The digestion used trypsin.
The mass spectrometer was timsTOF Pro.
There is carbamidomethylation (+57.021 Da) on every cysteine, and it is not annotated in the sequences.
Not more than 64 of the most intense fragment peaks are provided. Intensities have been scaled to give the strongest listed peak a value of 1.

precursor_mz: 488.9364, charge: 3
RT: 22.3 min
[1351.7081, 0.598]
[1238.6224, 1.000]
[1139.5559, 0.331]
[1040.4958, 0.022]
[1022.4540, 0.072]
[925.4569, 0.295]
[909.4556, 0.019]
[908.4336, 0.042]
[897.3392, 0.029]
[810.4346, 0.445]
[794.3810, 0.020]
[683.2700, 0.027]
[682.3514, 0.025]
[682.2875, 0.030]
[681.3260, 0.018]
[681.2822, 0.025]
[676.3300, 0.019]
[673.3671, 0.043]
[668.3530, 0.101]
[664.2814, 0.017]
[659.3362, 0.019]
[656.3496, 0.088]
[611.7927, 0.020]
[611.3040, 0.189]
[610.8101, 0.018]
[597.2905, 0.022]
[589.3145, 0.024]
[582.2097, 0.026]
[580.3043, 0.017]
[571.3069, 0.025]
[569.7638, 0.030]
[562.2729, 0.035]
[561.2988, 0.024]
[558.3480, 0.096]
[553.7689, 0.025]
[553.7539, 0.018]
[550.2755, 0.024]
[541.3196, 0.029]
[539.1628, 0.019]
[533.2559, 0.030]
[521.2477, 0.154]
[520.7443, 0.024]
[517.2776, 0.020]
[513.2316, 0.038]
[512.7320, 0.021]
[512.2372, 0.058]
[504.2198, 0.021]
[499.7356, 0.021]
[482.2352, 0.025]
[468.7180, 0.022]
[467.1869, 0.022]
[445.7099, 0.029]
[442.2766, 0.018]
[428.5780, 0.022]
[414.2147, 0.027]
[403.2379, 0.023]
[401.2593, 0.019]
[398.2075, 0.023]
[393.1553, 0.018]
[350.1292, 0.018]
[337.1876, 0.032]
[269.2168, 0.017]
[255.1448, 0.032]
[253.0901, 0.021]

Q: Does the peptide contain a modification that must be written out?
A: No, there is none to report.

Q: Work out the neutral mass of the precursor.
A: 1463.787 Da, where the mass equals 3 times (m/z − 1.00728).

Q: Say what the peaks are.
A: 558.3480 is y4; 673.3671 is y5 +D; 337.1876 is y5^2; 810.4346 is y6 +H; 925.4569 is y7 +D; 1040.4958 is y8 +D; 520.7443 is y8^2; 1139.5559 is y9 +V; 1238.6224 is y10 +V; 1351.7081 is y11 +L; 541.3196 is y4-NH3; 656.3496 is y5-NH3; 908.4336 is y7-NH3; 512.2372 is y8-NH3^2; 610.8101 is y10-H2O^2; 611.3040 is y10-NH3^2; 467.1869 is int(VDDH)

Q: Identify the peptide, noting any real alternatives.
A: ILVVDDHDINRR
Probability correct: 0.99

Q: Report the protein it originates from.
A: histidine kinase (CCNA_01777, A0A0H3C7D7), residues 447 to 458.